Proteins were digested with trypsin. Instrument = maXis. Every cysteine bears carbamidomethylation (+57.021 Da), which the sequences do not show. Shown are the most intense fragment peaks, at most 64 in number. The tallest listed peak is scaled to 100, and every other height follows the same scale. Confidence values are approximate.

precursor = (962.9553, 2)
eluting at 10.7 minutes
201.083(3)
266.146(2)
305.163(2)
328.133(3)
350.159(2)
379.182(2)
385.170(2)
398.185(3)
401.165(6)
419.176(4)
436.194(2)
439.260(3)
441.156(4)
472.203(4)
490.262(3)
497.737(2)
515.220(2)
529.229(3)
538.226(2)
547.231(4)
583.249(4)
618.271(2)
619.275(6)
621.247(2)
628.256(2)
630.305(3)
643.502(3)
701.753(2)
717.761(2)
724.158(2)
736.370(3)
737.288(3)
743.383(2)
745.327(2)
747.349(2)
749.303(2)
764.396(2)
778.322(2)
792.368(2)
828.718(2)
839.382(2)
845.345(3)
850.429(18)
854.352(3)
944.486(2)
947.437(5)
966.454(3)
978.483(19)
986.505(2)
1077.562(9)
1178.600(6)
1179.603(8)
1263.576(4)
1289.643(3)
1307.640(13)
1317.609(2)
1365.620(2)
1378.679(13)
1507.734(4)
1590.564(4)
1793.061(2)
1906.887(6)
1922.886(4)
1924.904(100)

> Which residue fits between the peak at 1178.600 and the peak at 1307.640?
Taking the difference yields 129.040, in agreement with glutamate (E), residue mass 129.043.

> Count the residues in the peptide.
A total of 18 residues.

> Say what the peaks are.
1924.904 (p); 978.483 (y9); 850.429 (y8); 1307.640 (y12); 1378.679 (y13); 1077.562 (y10); 1179.603 (y11 isotope); 1178.600 (y11); 401.165 (b4-H2O); 947.437 (b9); 547.231 (b5); 419.176 (b4); 1263.576 (b12); 490.262 (y4); 1289.643 (y12-H2O); 529.229 (b5-H2O); 618.271 (b6)

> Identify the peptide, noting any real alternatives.
TTSEQAETVQSTATSVER, 0.99

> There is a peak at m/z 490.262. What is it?
The peak at m/z 490.262 comes from y4, that is, the last 4 residues (SVER), charge 1+.

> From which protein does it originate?
Sensory rhodopsin I transducer (htr1, P0DMI3), residues 440 to 457.

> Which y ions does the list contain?
y4, y8, y9, y10, y11, y12 and y13.